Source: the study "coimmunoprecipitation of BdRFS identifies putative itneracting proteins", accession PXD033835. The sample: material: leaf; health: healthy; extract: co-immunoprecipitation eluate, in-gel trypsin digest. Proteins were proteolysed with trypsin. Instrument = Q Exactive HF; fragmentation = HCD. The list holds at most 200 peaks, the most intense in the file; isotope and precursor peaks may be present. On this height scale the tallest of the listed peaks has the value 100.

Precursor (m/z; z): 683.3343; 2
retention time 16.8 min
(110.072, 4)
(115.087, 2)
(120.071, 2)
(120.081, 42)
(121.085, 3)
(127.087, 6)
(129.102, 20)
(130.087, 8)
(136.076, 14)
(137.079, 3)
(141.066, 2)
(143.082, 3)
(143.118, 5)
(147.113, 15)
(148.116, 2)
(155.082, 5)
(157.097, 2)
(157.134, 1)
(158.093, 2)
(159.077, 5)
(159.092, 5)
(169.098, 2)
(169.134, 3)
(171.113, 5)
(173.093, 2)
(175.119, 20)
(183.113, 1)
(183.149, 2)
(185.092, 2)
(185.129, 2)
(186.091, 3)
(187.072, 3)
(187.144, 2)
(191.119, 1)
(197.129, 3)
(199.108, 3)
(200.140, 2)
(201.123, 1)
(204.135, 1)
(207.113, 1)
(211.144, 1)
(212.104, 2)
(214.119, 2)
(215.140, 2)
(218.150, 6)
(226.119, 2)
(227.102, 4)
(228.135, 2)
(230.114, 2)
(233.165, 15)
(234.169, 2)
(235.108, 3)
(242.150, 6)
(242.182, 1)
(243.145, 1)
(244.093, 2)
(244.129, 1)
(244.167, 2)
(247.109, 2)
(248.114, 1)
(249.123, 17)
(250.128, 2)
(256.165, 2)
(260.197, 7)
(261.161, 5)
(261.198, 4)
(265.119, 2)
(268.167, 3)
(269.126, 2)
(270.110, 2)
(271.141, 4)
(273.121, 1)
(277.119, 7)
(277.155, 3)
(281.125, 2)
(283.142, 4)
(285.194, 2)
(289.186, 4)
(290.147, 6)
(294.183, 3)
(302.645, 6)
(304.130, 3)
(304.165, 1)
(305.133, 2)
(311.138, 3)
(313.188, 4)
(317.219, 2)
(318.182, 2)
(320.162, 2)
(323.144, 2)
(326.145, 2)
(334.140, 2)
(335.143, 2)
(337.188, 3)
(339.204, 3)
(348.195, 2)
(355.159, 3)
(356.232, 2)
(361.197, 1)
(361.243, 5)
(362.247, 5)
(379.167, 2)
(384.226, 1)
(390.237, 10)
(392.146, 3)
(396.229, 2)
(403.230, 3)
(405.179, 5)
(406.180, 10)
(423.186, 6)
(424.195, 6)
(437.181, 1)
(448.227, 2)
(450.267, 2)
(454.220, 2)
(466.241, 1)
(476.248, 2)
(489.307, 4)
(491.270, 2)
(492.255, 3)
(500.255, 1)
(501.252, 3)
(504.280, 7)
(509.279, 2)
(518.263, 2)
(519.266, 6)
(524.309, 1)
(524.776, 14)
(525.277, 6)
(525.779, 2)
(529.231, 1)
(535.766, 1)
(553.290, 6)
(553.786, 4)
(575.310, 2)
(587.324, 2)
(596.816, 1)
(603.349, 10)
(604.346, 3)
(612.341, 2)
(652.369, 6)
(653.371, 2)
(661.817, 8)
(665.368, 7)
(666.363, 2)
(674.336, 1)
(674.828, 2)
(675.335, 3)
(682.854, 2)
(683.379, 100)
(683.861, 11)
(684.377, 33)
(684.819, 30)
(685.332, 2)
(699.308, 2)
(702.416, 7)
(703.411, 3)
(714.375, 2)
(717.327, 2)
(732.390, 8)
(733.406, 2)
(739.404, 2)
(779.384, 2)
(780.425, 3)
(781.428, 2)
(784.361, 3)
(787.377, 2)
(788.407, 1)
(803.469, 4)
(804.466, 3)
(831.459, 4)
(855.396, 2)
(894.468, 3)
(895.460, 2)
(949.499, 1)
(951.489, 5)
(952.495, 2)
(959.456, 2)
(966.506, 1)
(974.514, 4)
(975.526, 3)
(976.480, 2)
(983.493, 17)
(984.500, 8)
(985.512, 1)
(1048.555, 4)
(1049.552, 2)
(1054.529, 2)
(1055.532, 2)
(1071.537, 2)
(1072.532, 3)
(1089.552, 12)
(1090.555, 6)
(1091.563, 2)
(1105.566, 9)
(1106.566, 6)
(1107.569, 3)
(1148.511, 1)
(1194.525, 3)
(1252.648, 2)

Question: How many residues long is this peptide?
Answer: Its length is 12 residues.

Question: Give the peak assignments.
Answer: 175.119 y1 +R, 290.147 y2 +D, 403.230 y3 +L, 504.280 y4 +T, 603.349 y5 +V, 702.416 y6 +V, 803.469 y7 +T, 974.514 y9 +GN, 1089.552 y10 +D, 277.119 b2 +FE, 392.146 b3 +D, 158.093 y1-NH3, 273.121 y2-NH3, 1071.537 y10-H2O, 1072.532 y10-NH3, 249.123 a2, 674.336 precursor-H2O++, 674.828 precursor-NH3++, 120.081 imm(F), 121.085 imm(F) 13C, 250.128 a2 13C, 675.335 precursor-NH3++ 13C, 804.466 y7 13C, 1090.555 y10 13C, 1091.563 y10 13C2

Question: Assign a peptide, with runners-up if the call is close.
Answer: FEDGNTVVTLDR
Conf.: 0.99

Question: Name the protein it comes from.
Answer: Phytocyanin domain-containing protein (LOC100842933, I1GW83), residues 90 to 101.